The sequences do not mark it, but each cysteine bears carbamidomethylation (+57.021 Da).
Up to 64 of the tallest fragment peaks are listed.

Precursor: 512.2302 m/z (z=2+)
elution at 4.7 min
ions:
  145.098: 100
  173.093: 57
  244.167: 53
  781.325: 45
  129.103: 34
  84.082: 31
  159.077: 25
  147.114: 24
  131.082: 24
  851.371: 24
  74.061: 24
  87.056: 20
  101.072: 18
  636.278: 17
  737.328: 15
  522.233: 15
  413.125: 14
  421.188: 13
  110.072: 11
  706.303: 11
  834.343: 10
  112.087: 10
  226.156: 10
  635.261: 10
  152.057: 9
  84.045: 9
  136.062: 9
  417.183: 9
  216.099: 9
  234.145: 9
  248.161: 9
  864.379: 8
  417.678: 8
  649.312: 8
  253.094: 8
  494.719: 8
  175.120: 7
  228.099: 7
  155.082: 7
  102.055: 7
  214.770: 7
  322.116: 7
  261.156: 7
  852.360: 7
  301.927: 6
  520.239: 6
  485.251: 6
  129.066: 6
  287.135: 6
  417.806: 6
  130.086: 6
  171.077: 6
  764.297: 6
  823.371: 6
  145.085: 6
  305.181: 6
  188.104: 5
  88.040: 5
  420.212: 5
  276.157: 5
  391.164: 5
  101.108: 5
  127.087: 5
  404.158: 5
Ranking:
1. TANTNTCNK | very strong, 99%
Modified residues: only the fixed ones; Precursor error: +0.7 ppm; Intensity explained: 49%; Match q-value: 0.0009; From protein: Protein disulfide-isomerase A3 (PDIA3, P30101); Location: 86-94
Interpreted peaks:
74.061,a(1)
84.082,Imm-K-NH3
87.056,Imm-N
101.108,Imm-K
129.103,y(1)-H2O
130.086,y(1)-NH3
145.098,a(2)
147.114,y(1)
155.082,b(2)-H2O
173.093,b(2)
261.156,y(2)
287.135,b(3)
404.158,y(3)-NH3
417.183,y(7)-H2O²⁺
417.678,y(7)-NH3²⁺
421.188,y(3)
522.233,y(4)
636.278,y(5)
737.328,y(6)
834.343,y(7)-NH3
851.371,y(7)

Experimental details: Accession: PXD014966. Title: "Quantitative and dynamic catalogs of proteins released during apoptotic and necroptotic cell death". The biological source of the sample is Homo sapiens. Experimental condition: time: 7 h; method: label-free. Proteins were subjected to digestion with trypsin. Ion dissociation was performed by HCD.